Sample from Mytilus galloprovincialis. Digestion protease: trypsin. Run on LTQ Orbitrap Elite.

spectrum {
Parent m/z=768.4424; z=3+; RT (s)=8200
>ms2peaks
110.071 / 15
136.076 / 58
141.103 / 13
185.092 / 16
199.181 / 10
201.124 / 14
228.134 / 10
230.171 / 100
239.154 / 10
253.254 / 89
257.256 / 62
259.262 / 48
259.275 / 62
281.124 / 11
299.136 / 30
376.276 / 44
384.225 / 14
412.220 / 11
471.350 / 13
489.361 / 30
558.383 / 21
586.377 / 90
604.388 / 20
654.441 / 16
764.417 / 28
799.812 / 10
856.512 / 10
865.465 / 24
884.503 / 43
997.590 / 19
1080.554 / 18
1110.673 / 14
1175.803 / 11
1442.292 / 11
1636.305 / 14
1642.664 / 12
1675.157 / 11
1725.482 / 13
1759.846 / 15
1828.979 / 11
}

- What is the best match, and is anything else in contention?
  DLK[TMT6plex]PSNLLLNTTC[Carbamidomethyl]DLK[TMT6plex] 99%

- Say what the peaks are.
  201.12 → a2
230.17 → whole tag
281.12 → PSN-H2O internal
299.14 → PSN internal
376.28 → y1
412.22 → PSNL internal
471.35 → y2-H2O
489.36 → y2
558.38 → a3
586.38 → b3
604.39 → y3
764.42 → y4
856.51 → a6
865.47 → y5
884.50 → b6
997.59 → b7
1080.55 → y7
1110.67 → b8

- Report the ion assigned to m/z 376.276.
  The ion y1 accounts for m/z 376.276: the last residue (K), charge 1+.

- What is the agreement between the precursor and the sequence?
  m/z (calc) = 768.4397; error = +3.5 ppm.

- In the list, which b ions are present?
  b3, b6, b7 and b8.

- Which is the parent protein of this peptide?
  Mitogen-activated protein kinase (MGAL_10B053474, A0A8B6BY54), residues 309 to 324.